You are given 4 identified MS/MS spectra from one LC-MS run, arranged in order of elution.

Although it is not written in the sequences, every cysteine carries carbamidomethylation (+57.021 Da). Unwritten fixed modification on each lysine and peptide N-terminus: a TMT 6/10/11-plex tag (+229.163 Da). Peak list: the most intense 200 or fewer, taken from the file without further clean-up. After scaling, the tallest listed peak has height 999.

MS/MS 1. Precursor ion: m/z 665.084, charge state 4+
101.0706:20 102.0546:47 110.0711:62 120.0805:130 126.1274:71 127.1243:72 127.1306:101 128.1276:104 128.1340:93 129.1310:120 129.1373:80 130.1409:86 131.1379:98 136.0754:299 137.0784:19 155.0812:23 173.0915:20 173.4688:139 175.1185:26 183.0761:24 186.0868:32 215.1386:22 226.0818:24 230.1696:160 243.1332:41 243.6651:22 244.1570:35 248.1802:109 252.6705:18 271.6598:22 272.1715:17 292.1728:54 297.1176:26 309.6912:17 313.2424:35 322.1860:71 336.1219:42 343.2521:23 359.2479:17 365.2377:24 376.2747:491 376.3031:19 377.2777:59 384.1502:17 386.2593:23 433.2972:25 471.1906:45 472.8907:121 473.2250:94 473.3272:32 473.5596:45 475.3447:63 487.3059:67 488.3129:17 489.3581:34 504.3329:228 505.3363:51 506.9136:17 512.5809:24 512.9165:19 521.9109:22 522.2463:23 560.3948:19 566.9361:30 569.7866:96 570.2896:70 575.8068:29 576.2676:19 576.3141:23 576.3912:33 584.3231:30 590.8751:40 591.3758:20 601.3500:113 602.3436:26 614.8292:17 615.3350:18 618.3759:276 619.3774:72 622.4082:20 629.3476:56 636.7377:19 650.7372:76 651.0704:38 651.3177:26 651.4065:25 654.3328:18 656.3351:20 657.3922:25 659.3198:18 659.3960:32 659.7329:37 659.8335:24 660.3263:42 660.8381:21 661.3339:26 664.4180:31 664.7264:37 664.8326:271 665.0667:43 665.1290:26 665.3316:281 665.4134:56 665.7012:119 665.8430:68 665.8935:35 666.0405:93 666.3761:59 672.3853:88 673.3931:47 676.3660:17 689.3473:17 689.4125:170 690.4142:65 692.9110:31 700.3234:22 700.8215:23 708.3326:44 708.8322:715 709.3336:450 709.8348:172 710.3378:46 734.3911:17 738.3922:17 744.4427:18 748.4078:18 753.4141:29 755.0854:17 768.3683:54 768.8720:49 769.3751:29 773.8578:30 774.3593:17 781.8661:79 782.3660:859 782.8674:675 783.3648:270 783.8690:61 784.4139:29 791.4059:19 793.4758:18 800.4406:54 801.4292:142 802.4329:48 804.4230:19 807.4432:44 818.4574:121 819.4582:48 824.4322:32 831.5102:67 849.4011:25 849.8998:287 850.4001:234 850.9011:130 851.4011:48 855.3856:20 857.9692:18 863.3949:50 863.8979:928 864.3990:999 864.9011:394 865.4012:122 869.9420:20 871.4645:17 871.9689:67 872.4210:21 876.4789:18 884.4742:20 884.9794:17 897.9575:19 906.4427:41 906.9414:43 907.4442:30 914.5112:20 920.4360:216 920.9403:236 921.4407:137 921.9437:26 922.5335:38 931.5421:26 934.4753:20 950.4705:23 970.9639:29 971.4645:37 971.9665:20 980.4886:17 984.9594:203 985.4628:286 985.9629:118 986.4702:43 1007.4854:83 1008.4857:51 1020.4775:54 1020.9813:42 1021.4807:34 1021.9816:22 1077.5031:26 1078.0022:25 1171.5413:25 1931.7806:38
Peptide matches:
* IEEERHDYDFYIEANQK | 99%
Cleavages seen: 11 of 16
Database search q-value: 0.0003
Protein: Putative paired amphipathic helix protein (CTHT_0054930, G0SBV5)
Measured neutral mass: 2656.307 Da
Peak identities:
101.0706,Q immonium
102.0546,E immonium
110.0711,H immonium
120.0805,F immonium
126.1274,reporter ion
127.1243,reporter ion
127.1306,reporter ion
128.1276,reporter ion
128.1340,reporter ion
129.1310,reporter ion
129.1373,reporter ion
130.1409,reporter ion
131.1379,reporter ion
136.0754,Y immonium
137.0784,Y immonium M+1
186.0868,internal AN
215.1386,internal IE-CO
230.1696,whole tag
243.1332,internal IE
244.1570,y2-NH3++
252.6705,y2++
309.6912,y3++
343.2521,b1+
359.2479,y1-NH3+
376.2747,y1+
377.2777,y1+ M+1
472.8907,b9+++
473.2250,b9+++ M+1
473.5596,b9+++ M+2
487.3059,y2-NH3+
488.3129,y2-NH3+ M+1
504.3329,y2+
505.3363,y2+ M+1
521.9109,b10+++
522.2463,b10+++ M+1
569.7866,b7++
570.2896,b7++ M+1
576.2676,b11+++
601.3500,y3-NH3+
618.3759,y3+
619.3774,y3+ M+1
651.3177,b8++
672.3853,y4-NH3+
673.3931,y4-NH3+ M+1
689.4125,y4+
690.4142,y4+ M+1
700.3234,b9-NH3++
700.8215,b9-NH3++ M+1
708.8322,b9++
709.3336,b9++ M+1
709.8348,b9++ M+2
710.3378,b9++ M+3
773.8578,b10-NH3++
774.3593,b10-NH3++ M+1
782.3660,b10++
782.8674,b10++ M+1
783.3648,b10++ M+2
783.8690,b10++ M+3
800.4406,y5-H2O+
801.4292,y5-NH3+
802.4329,y5-NH3+ M+1
818.4574,y5+
819.4582,y5+ M+1
855.3856,b11-NH3++
863.8979,b11++
864.3990,b11++ M+1
864.9011,b11++ M+2
865.4012,b11++ M+3
914.5112,y6-NH3+
920.4360,b12++
920.9403,b12++ M+1
921.4407,b12++ M+2
921.9437,b12++ M+3
931.5421,y6+
984.9594,b13++
985.4628,b13++ M+1
985.9629,b13++ M+2
986.4702,b13++ M+3
1020.4775,b14++
1020.9813,b14++ M+1
1021.4807,b14++ M+2
1021.9816,b14++ M+3
1077.5031,b15++
1078.0022,b15++ M+1

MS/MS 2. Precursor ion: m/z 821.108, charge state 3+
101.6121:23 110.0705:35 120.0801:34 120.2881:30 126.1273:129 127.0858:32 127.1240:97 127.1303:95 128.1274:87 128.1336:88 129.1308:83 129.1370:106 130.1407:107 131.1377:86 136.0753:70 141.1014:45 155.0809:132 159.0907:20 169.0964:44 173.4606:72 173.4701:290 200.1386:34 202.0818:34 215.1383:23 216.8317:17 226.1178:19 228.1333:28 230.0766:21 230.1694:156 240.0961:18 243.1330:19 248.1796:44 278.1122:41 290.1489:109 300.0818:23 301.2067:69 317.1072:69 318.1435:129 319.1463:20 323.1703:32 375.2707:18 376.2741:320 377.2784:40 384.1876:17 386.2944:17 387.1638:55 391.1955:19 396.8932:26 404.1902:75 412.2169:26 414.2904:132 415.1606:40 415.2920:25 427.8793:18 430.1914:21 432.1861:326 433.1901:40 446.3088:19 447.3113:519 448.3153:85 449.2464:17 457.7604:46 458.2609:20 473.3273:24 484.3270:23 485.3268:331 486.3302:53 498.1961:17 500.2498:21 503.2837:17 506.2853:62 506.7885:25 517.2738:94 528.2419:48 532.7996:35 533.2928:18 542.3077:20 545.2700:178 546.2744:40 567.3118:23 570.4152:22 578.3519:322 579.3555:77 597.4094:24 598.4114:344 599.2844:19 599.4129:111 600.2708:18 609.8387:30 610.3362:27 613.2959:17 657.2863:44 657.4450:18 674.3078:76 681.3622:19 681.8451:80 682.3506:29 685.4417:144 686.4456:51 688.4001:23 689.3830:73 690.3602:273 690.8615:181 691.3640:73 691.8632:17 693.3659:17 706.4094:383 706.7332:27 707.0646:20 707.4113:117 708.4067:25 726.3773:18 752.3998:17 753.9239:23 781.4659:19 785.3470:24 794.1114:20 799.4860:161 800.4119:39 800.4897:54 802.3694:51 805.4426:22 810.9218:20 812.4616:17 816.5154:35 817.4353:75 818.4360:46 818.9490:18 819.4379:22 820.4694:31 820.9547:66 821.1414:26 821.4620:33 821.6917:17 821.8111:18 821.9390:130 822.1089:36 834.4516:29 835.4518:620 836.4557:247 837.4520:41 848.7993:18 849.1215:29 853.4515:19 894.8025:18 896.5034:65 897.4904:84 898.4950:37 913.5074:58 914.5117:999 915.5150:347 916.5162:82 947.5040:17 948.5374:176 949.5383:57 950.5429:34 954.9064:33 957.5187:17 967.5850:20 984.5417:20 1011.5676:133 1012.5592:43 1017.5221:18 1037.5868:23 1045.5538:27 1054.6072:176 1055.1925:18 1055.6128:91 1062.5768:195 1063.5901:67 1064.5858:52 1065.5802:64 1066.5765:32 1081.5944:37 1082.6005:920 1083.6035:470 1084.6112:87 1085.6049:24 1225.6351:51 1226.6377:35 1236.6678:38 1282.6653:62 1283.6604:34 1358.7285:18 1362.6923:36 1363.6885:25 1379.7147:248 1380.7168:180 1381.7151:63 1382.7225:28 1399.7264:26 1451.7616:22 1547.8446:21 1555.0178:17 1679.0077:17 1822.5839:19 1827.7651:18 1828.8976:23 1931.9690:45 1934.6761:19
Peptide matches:
* ALAISNDPAPGYNIEQMAK | 99%
Cleavages seen: 18 of 18
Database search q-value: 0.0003
Protein: N(6)-L-threonylcarbamoyladenine synthase (CTHT_0067740, G0SGV8)
Measured neutral mass: 2460.302 Da
Peak identities:
126.1273,reporter ion
127.0858,internal PG-CO
127.1240,reporter ion
127.1303,reporter ion
128.1274,reporter ion
128.1336,reporter ion
129.1308,reporter ion
129.1370,reporter ion
130.1407,reporter ion
131.1377,reporter ion
136.0753,Y immonium
141.1014,internal PA-CO
155.0809,internal PG
169.0964,internal PA
200.1386,internal NI-CO
202.0818,internal SN
215.1383,internal IE-CO
226.1178,internal APG
228.1333,internal NI
230.0766,internal ND
230.1694,whole tag
243.1330,internal IE
278.1122,internal YN
301.2067,b1+
317.1072,internal SND
318.1435,internal PGY
319.1463,internal PGY M+1
323.1703,internal PAPG
376.2741,y1+
377.2784,y1+ M+1
386.2944,a2+
391.1955,internal YNI
414.2904,b2+
415.2920,b2+ M+1
430.1914,internal ISND
432.1861,internal PGYN
433.1901,internal PGYN M+1
447.3113,y2+
448.3153,y2+ M+1
485.3268,b3+
486.3302,b3+ M+1
545.2700,internal PGYNI
546.2744,internal PGYNI M+1
570.4152,a4+
578.3519,y3+
579.3555,y3+ M+1
598.4114,b4+
599.4129,b4+ M+1
657.4450,a5+
674.3078,internal PGYNIE
681.3622,y10-H2O++
681.8451,y10-NH3++
682.3506,y10-NH3++ M+1
685.4417,b5+
686.4456,b5+ M+1
688.4001,y4-H2O+
689.3830,y4-NH3+
690.3602,y10++
690.8615,y10++ M+1
691.3640,y10++ M+2
691.8632,y10++ M+3
706.4094,y4+
707.4113,y4+ M+1
799.4860,b6+
800.4897,b6+ M+1
817.4353,y5-H2O+
818.4360,y5-H2O+ M+1
819.4379,y5-H2O+ M+2
835.4518,y5+
836.4557,y5+ M+1
837.4520,y5+ M+2
896.5034,b7-H2O+
897.4904,b7-NH3+
898.4950,b7-NH3+ M+1
914.5117,b7+
915.5150,b7+ M+1
916.5162,b7+ M+2
948.5374,y6+
949.5383,y6+ M+1
950.5429,y6+ M+2
1011.5676,b8+
1045.5538,y7-NH3+
1054.6072,a9+
1055.6128,a9+ M+1
1062.5768,y7+
1065.5802,b9-NH3+
1066.5765,b9-NH3+ M+1
1082.6005,b9+
1083.6035,b9+ M+1
1084.6112,b9+ M+2
1225.6351,y8+
1226.6377,y8+ M+1
1236.6678,b11+
1282.6653,y9+
1283.6604,y9+ M+1
1362.6923,y10-NH3+
1363.6885,y10-NH3+ M+1
1379.7147,y10+
1380.7168,y10+ M+1
1381.7151,y10+ M+2
1382.7225,y10+ M+3
1399.7264,b12+

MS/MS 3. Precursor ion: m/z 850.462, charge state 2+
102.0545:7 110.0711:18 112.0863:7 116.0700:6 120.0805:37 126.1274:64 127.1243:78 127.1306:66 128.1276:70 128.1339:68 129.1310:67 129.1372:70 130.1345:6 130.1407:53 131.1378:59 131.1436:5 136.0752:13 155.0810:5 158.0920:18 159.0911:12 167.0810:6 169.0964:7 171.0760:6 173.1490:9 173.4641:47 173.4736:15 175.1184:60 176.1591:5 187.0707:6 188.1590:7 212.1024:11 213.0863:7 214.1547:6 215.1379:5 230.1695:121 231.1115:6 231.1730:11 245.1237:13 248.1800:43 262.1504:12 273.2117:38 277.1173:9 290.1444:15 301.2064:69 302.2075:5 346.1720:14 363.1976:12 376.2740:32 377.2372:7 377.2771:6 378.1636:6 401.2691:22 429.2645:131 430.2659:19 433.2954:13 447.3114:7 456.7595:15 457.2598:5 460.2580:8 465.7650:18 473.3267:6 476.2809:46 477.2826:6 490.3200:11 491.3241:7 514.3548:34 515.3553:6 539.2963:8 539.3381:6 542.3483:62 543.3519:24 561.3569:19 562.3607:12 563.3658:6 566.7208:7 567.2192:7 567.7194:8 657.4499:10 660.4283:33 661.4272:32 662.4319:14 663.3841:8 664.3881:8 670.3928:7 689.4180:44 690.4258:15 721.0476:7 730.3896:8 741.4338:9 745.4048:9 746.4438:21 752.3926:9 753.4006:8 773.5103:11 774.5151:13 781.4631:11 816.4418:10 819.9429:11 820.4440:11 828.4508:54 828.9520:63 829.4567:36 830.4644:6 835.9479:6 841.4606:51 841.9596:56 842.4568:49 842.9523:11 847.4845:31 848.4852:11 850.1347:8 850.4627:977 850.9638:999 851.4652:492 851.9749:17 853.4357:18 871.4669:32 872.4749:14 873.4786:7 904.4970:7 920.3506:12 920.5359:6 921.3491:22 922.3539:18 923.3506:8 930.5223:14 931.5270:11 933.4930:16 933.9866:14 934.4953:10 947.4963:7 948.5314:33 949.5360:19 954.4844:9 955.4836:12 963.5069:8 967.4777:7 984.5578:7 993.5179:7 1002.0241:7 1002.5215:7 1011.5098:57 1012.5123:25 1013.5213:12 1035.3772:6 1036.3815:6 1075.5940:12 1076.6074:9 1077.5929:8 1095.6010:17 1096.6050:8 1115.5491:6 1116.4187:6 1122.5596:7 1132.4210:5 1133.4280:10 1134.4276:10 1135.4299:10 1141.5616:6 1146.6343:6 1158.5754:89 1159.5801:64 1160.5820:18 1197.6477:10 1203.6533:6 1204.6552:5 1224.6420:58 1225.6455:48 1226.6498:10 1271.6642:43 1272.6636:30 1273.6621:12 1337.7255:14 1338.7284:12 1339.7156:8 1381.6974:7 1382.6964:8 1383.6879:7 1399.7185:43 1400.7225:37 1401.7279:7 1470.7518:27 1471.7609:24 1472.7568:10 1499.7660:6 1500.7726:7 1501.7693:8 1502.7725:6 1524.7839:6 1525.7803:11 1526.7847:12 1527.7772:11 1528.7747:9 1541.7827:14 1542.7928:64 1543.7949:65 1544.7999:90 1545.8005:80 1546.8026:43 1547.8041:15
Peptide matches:
* AQIFGTTFEITSR | 99%
Cleavages seen: 12 of 12
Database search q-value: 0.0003
Protein: Mitogen-activated protein kinase (CTHT_0039110, G0S3W4)
Measured neutral mass: 1698.909 Da
Peak identities:
102.0545,E immonium
112.0863,R-NH3 immonium
120.0805,F immonium
126.1274,reporter ion
127.1243,reporter ion
127.1306,reporter ion
128.1276,reporter ion
128.1339,reporter ion
129.1310,reporter ion
129.1372,reporter ion
130.1345,reporter ion
130.1407,reporter ion
131.1378,reporter ion
131.1436,reporter ion
158.0920,y1-NH3+
175.1184,y1+
215.1379,internal IT
230.1695,whole tag
231.1730,whole tag M+1
245.1237,y2-NH3+
262.1504,y2+
273.2117,a1+
277.1173,internal FE
301.2064,b1+
302.2075,b1+ M+1
346.1720,y3-NH3+
363.1976,y3+
378.1636,internal TFE
401.2691,a2+
429.2645,b2+
430.2659,b2+ M+1
476.2809,y4+
477.2826,y4+ M+1
514.3548,a3+
515.3553,a3+ M+1
542.3483,b3+
543.3519,b3+ M+1
689.4180,b4+
690.4258,b4+ M+1
746.4438,b5+
752.3926,y6+
753.4006,y6+ M+1
841.4606,prec-H2O++
841.9596,prec-H2O++ M+1
842.4568,prec-H2O++ M+2
842.9523,prec-H2O++ M+3
847.4845,b6+
848.4852,b6+ M+1
850.4627,prec++
850.9638,prec++ M+1
851.4652,prec++ M+2
853.4357,y7+
920.5359,a7+
930.5223,b7-H2O+
931.5270,b7-H2O+ M+1
948.5314,b7+
949.5360,b7+ M+1
954.4844,y8+
1011.5098,y9+
1012.5123,y9+ M+1
1013.5213,y9+ M+2
1077.5929,b8-H2O+
1095.6010,b8+
1096.6050,b8+ M+1
1158.5754,y10+
1159.5801,y10+ M+1
1160.5820,y10+ M+2
1224.6420,b9+
1225.6455,b9+ M+1
1226.6498,b9+ M+2
1271.6642,y11+
1272.6636,y11+ M+1
1273.6621,y11+ M+2
1337.7255,b10+
1338.7284,b10+ M+1
1381.6974,y12-H2O+
1382.6964,y12-NH3+
1383.6879,y12-NH3+ M+1
1399.7185,y12+
1400.7225,y12+ M+1
1401.7279,y12+ M+2

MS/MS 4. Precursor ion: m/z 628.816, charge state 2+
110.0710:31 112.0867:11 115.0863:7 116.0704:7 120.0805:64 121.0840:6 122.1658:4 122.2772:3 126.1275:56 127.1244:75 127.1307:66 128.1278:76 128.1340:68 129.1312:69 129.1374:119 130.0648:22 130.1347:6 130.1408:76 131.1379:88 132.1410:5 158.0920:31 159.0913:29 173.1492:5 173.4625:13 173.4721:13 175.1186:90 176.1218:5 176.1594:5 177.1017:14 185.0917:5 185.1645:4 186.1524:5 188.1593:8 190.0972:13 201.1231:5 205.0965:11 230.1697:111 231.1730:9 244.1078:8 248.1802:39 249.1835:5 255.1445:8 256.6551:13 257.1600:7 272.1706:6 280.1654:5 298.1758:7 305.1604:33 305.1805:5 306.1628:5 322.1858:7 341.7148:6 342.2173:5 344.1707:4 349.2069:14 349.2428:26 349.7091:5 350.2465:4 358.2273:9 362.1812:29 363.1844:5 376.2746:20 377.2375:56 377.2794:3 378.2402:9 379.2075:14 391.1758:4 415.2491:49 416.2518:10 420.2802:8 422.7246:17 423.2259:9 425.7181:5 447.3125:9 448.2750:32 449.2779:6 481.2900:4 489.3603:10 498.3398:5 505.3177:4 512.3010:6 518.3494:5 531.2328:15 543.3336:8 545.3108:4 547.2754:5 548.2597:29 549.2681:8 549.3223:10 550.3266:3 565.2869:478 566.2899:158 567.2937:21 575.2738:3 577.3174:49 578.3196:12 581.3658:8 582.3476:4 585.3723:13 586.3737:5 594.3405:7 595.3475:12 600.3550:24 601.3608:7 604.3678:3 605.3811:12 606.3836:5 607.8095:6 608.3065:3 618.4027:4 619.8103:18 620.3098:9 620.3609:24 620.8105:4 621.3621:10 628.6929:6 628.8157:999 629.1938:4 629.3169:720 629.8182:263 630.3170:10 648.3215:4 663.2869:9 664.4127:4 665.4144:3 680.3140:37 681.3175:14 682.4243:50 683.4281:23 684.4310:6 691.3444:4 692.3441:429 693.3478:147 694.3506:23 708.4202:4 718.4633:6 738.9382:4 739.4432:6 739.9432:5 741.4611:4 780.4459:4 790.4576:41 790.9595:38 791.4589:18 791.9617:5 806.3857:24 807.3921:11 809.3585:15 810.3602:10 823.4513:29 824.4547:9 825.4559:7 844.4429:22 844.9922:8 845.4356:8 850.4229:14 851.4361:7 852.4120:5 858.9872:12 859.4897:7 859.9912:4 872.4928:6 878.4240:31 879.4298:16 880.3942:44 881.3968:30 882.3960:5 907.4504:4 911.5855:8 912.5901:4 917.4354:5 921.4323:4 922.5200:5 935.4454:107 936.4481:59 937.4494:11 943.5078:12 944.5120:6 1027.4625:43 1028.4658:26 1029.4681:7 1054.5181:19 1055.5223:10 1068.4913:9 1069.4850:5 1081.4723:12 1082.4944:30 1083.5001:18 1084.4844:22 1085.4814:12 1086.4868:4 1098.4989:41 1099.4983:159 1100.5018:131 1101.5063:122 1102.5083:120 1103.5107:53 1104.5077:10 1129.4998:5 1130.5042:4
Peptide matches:
* FAEDWGFR | 99%
Cleavages seen: 7 of 7
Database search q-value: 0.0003
Protein: tRNA ligase (CTHT_0034810, G0S6G2)
Measured neutral mass: 1255.617 Da
Peak identities:
112.0867,R-NH3 immonium
120.0805,F immonium
121.0840,F immonium M+1
126.1275,reporter ion
127.1244,reporter ion
127.1307,reporter ion
128.1278,reporter ion
128.1340,reporter ion
129.1312,reporter ion
129.1374,reporter ion
130.1347,reporter ion
130.1408,reporter ion
131.1379,reporter ion
132.1410,reporter ion M+1
158.0920,y1-NH3+
159.0913,W immonium
175.1186,y1+
176.1218,y1+ M+1
177.1017,internal GF-CO
205.0965,internal GF
230.1697,whole tag
231.1730,whole tag M+1
244.1078,internal WG
305.1604,y2-NH3+
306.1628,y2-NH3+ M+1
322.1858,y2+
349.2428,a1+
350.2465,a1+ M+1
362.1812,y3-NH3+
363.1844,y3-NH3+ M+1
377.2375,b1+
378.2402,b1+ M+1
379.2075,y3+
391.1758,internal WGF
420.2802,a2+
448.2750,b2+
449.2779,b2+ M+1
547.2754,y4-H2O+
548.2597,y4-NH3+
549.2681,y4-NH3+ M+1
549.3223,a3+
550.3266,a3+ M+1
565.2869,y4+
566.2899,y4+ M+1
567.2937,y4+ M+2
577.3174,b3+
578.3196,b3+ M+1
619.8103,prec-H2O++
620.3098,prec-H2O++ M+1
620.8105,prec-H2O++ M+2
628.8157,prec++
629.3169,prec++ M+1
629.8182,prec++ M+2
630.3170,prec++ M+3
663.2869,y5-NH3+
680.3140,y5+
681.3175,y5+ M+1
692.3441,b4+
693.3478,b4+ M+1
694.3506,b4+ M+2
809.3585,y6+
810.3602,y6+ M+1
850.4229,a5+
878.4240,b5+
879.4298,b5+ M+1
880.3942,y7+
881.3968,y7+ M+1
882.3960,y7+ M+2
907.4504,a6+
917.4354,b6-H2O+
935.4454,b6+
936.4481,b6+ M+1
937.4494,b6+ M+2

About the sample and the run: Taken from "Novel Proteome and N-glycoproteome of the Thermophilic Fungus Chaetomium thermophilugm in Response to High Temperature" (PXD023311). Sample organism: Thermochaetoides thermophila. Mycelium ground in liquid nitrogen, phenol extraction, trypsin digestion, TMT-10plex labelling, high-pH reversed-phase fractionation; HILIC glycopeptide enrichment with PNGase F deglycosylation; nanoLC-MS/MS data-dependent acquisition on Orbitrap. Digestion was done with trypsin. Spectra were acquired by HCD fragmentation; the instrument was Q Exactive Plus.